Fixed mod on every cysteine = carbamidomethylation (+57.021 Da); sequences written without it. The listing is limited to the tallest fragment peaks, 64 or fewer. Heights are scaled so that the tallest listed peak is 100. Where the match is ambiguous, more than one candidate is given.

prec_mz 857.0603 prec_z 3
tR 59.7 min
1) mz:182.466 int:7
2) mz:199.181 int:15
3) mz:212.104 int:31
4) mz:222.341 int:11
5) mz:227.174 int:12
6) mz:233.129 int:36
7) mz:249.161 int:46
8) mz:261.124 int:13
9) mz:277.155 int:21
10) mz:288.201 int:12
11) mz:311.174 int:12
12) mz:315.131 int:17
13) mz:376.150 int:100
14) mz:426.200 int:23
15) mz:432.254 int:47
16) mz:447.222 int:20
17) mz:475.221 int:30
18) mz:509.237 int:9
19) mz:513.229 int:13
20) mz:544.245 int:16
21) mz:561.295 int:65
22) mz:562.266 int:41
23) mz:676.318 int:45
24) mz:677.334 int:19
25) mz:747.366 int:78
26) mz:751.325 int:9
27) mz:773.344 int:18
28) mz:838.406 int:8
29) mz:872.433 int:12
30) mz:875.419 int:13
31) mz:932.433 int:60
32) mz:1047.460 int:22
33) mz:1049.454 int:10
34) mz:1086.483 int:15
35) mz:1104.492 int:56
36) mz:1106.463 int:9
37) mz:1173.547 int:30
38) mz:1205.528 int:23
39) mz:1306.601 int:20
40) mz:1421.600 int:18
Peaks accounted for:
mz,ion
376.150,int PYD
747.366,y7
561.295,y5
932.433,y9
1104.492,y11
432.254,y4
249.161,a2
676.318,y6
233.129,int YP-CO
212.104,int PN
1205.528,y12
1047.460,y10
277.155,b2
1306.601,y13
1421.600,y14
544.245,y11-NH3++
1086.483,y11-H2O
261.124,int YP
875.419,y8
288.201,y2
838.406,b7
Best match: IYPYDVSPNVDTTGDGQADEGSLR
Probability correct: 99%
Close rivals: -
Modified residues: none
Chemical formula: C109H165N29O43
Monoisotopic mass: 2568.1616 Da
Mass error: -1.0 ppm
Matched intensity: 70%
Backbone bonds with an ion: 14 of 23
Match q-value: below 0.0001
Measured neutral mass: 2568.159 Da

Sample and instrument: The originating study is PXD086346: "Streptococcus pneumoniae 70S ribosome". Derived from Streptococcus pneumoniae TIGR4. Sample conditions: strain: TIGR4; material: purified 70S ribosome; genotype: wild type; extract: in-gel trypsin digest, three gel slices. Cleaved with trypsin. Which instrument? Q Exactive HF.